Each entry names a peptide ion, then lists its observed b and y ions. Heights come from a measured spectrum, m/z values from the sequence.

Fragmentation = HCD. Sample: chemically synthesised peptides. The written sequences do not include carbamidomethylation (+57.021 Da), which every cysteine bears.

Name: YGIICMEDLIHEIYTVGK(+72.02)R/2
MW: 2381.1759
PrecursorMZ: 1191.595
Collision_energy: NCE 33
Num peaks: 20
175.119 16 y1
221.092 17 b2
334.176 37 b3
375.235 3 y2
432.257 18 y3
447.260 6 b4
531.325 9 y4
587.814 7 y9++
632.373 19 y5
795.436 31 y6
822.933 2 y13++
888.453 4 y14++
908.520 31 y7
1037.563 39 y8
1174.621 100 y9
1287.706 37 y10
1400.790 26 y11
1515.817 17 y12
1644.859 18 y13
1775.900 18 y14

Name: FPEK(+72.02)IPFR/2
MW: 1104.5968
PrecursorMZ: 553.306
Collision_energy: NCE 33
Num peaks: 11
175.119 29 y1
245.128 11 b2
322.187 3 y2
374.171 3 b3
419.240 61 y3
479.771 100 y7++
574.287 6 b4
687.371 3 b5
732.440 47 y5
861.483 76 y6
958.536 36 y7

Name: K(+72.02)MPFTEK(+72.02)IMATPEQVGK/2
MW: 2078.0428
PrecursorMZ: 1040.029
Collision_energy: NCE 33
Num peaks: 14
147.113 34 y1
204.134 26 y2
303.203 11 y3
332.164 16 b2
431.261 17 y4
657.357 100 y6
758.404 23 y7
829.441 30 y8
960.482 33 y9
1073.566 34 y10
1250.616 14 b9
1273.682 21 y11
1503.772 13 y13
1747.894 12 y15

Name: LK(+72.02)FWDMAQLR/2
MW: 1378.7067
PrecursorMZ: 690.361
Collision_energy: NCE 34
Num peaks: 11
175.119 23 y1
288.203 5 y2
314.207 34 b2
416.262 5 y3
461.276 10 b3
487.299 8 y4
618.339 29 y5
733.366 25 y6
919.445 43 y7
1066.514 100 y8
1266.630 4 y9

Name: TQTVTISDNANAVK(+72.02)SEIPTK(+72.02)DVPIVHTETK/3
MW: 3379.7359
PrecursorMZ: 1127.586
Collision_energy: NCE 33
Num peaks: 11
147.113 14 y1
230.114 97 b2
331.161 55 b3
430.230 20 b4
478.251 17 y4
615.310 40 y5
714.378 27 y6
924.515 97 y8
1023.583 26 y9
1138.610 25 y10
1536.827 100 y13

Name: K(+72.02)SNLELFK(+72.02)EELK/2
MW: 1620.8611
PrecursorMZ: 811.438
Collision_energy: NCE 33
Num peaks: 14
147.113 57 y1
260.197 54 y2
288.155 90 b2
389.239 31 y3
402.198 88 b3
515.282 41 b4
518.282 61 y4
718.398 67 y5
865.467 83 y6
978.551 96 y7
1107.593 100 y8
1220.677 52 y9
1334.720 60 y10
1421.752 49 y11

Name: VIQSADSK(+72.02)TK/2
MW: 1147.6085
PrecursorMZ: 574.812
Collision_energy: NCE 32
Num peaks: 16
147.113 17 y1
213.160 42 b2
248.160 31 y2
341.218 13 b3
361.190 10 y6++
428.250 4 b4
448.277 7 y3
468.735 18 y8++
499.287 2 b5
525.277 2 y9++
535.309 39 y4
650.336 31 y5
721.373 29 y6
808.405 71 y7
936.463 100 y8
1049.547 6 y9

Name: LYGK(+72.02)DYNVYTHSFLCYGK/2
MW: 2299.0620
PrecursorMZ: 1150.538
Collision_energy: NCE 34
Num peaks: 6
147.113 40 y1
204.134 72 y2
277.155 35 b2
367.198 100 y3
649.319 32 b5
883.896 28 y14++

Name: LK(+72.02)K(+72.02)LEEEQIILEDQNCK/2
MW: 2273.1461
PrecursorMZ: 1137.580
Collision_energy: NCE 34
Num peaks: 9
147.113 6 y1
314.207 85 b2
514.324 100 b3
627.408 14 b4
756.450 10 b5
880.922 19 y14++
1014.535 7 b7
1142.594 14 b8
1255.678 6 b9